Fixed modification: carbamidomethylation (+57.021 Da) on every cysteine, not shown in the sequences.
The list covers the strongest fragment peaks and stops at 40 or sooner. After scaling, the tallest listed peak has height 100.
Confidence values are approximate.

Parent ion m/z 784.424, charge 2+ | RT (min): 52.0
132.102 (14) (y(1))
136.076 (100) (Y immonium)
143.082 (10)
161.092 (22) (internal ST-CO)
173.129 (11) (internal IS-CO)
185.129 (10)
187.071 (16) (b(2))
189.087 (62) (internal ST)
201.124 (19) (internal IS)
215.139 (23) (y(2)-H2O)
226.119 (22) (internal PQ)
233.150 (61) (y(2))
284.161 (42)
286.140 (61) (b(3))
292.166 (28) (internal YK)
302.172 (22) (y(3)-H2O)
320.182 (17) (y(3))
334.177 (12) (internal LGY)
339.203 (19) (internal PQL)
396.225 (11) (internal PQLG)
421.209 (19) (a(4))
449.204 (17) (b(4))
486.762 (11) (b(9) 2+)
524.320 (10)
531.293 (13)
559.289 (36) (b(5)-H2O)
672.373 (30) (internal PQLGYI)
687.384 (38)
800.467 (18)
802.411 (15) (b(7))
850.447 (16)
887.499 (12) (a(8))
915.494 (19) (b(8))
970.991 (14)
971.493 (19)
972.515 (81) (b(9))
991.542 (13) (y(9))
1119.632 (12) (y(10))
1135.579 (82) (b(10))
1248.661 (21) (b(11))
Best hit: ADVYKPQLGYISTL (confident)
Modifications: none
Monoisotopic mass: 1566.8294 Da
Share of listed intensity explained: 82%
Bonds covered: 11 of 13
Measured neutral mass: 1566.833 Da
Peptide ends: one end was not made by the enzyme
Order not fixed by the main ion series: A1-D2, P6-Q7

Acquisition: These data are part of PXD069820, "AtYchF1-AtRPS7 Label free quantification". The biological material was derived from Arabidopsis thaliana. Sample details: material: whole seedlings; time: 11 days old. Cleaved with trypsin. Recorded with HCD fragmentation (instrument: Orbitrap Fusion Lumos).